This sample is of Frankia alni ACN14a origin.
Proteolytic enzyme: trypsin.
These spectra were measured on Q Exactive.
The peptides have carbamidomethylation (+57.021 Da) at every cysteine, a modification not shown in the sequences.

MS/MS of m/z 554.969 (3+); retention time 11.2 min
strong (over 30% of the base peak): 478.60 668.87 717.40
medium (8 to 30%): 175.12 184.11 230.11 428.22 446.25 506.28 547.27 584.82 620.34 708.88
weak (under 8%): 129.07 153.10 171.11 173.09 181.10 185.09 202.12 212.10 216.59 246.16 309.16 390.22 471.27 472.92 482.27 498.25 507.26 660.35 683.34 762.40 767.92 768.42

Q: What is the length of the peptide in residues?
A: Residues: 16.

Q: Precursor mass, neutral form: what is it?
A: Applying (m/z − 1.00728) × 3 yields 1661.885 Da.

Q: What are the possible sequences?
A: GATPPAHLRPGHPAQR
Estimated confidence: 0.99

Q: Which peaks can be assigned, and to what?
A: 175.12 is y1, 471.27 is y4, 762.40 is y7, 584.82 is y10++, 620.34 is y11++, 668.87 is y12++, 717.40 is y13++, 478.60 is y13+++, 767.92 is y14++, 129.07 is b2, 230.11 is b3, 660.35 is y12-NH3++, 708.88 is y13-NH3++, 212.10 is b3-H2O, 309.16 is b4-H2O, 202.12 is a3, 173.09 is int AT, 768.42 is y14++ isotope